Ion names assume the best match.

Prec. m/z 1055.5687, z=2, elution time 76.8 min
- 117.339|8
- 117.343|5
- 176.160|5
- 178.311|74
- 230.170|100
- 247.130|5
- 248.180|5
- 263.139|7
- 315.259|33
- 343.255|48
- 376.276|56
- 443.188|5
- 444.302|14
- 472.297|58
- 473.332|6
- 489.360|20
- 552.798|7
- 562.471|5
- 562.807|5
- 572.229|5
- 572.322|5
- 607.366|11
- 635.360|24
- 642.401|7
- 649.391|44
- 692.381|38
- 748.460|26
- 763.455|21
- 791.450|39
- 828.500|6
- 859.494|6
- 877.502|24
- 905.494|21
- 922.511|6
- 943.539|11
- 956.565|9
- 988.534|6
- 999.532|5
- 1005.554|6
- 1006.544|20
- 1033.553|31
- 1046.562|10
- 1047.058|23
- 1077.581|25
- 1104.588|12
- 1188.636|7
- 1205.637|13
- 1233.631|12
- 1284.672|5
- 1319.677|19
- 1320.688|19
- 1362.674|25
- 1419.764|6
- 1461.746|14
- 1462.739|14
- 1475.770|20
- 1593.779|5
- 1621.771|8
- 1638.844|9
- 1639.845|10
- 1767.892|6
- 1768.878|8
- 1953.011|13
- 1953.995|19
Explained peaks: 230.17 cleaved tag; 315.26 a(1); 343.26 b(1); 376.28 y(1); 443.19 internal-NQAE; 444.30 a(2); 472.30 b(2); 489.36 y(2); 607.37 a(3); 635.36 b(3); 649.39 y(3); 692.38 b(4); 748.46 y(4); 763.46 a(5); 791.45 b(5); 859.49 y(5)-H2O; 877.50 y(5); 905.49 b(6); 988.53 y(6)-H2O; 1005.55 a(7); 1006.54 y(6); 1033.55 b(7); 1046.56 precursor-H2O(2+); 1047.06 precursor-NH3(2+); 1077.58 y(7); 1104.59 b(8); 1205.64 y(8); 1233.63 b(9); 1319.68 y(9); 1320.69 y(9) isotope; 1362.67 b(10); 1461.75 b(11); 1462.74 b(11) isotope; 1475.77 y(11); 1593.78 a(12); 1621.77 b(12); 1638.84 y(12); 1639.85 y(12) isotope; 1767.89 y(13)
Best hit: (+229.16)-IEYGVNQAEEVC(+57.02)IK(+229.16) - almost certain
Theoretical neutral mass: 2109.1182 Da | Mass error: +2.2 ppm | Bonds covered: 13 of 13 | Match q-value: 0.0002 | Taxon: Arabidopsis thaliana | Order taken from the database: none

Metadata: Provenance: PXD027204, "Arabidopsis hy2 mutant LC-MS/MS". Biological source: Arabidopsis thaliana. The sample: strain: Col-4; material: seedlings; genotype: wild type; medium: half-strength Murashige and Skoog, 1% sucrose, agar; fraction: 5. Digestion protease: trypsin. Spectra were recorded on Orbitrap Fusion Lumos using HCD fragmentation.